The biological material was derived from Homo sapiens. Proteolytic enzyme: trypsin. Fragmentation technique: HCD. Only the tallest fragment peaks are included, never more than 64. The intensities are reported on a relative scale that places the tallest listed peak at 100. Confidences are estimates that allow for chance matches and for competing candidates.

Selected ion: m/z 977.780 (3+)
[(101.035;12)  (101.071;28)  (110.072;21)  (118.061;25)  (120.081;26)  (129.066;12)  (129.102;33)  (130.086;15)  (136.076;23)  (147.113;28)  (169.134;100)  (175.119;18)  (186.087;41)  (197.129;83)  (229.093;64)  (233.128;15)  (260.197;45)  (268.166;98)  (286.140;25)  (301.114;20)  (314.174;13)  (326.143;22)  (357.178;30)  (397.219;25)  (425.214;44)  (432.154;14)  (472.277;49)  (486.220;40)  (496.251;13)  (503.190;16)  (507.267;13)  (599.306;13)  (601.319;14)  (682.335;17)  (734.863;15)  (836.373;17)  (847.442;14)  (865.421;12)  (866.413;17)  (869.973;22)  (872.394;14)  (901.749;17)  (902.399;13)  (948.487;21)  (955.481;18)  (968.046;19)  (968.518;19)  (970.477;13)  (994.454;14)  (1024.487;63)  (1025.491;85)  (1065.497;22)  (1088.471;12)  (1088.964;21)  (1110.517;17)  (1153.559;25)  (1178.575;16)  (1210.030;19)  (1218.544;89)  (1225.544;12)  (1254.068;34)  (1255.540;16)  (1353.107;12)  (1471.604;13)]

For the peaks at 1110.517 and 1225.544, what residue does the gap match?
The two peaks differ by 115.027; this matches aspartate (D), residue mass 115.027.

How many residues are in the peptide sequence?
25 residues in total.

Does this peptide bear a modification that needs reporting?
Yes, as follows: carbamylation on the N-terminus.

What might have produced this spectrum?
[+43.0058]-GQPVAPYNTTQFLMDDHDQEEPDLK
ID confidence: 99%

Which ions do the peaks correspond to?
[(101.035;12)[b1]  (101.071;28)[imm. Q]  (110.072;21)[imm. H]  (118.061;25)[unassigned]  (120.081;26)[imm. F]  (129.066;12)[unassigned]  (129.102;33)[y1-H2O]  (130.086;15)[y1-NH3]  (136.076;23)[imm. Y]  (147.113;28)[y1]  (169.134;100)[unassigned]  (175.119;18)[unassigned]  (186.087;41)[unassigned]  (197.129;83)[unassigned]  (229.093;64)[b2]  (233.128;15)[unassigned]  (260.197;45)[y2]  (268.166;98)[int. PVA]  (286.140;25)[unassigned]  (301.114;20)[unassigned]  (314.174;13)[unassigned]  (326.143;22)[b3]  (357.178;30)[unassigned]  (397.219;25)[a4]  (425.214;44)[b4]  (432.154;14)[unassigned]  (472.277;49)[y4]  (486.220;40)[unassigned]  (496.251;13)[b5]  (503.190;16)[unassigned]  (507.267;13)[unassigned]  (599.306;13)[unassigned]  (601.319;14)[y5]  (682.335;17)[unassigned]  (734.863;15)[unassigned]  (836.373;17)[unassigned]  (847.442;14)[unassigned]  (865.421;12)[unassigned]  (866.413;17)[unassigned]  (869.973;22)[unassigned]  (872.394;14)[unassigned]  (901.749;17)[y23+++]  (902.399;13)[unassigned]  (948.487;21)[unassigned]  (955.481;18)[unassigned]  (968.046;19)[unassigned]  (968.518;19)[unassigned]  (970.477;13)[unassigned]  (994.454;14)[unassigned]  (1024.487;63)[unassigned]  (1025.491;85)[unassigned]  (1065.497;22)[unassigned]  (1088.471;12)[y18++]  (1088.964;21)[y18++ isotope]  (1110.517;17)[y9]  (1153.559;25)[unassigned]  (1178.575;16)[unassigned]  (1210.030;19)[y20-NH3++]  (1218.544;89)[y20++]  (1225.544;12)[y10]  (1254.068;34)[y21++]  (1255.540;16)[unassigned]  (1353.107;12)[unassigned]  (1471.604;13)[y12]]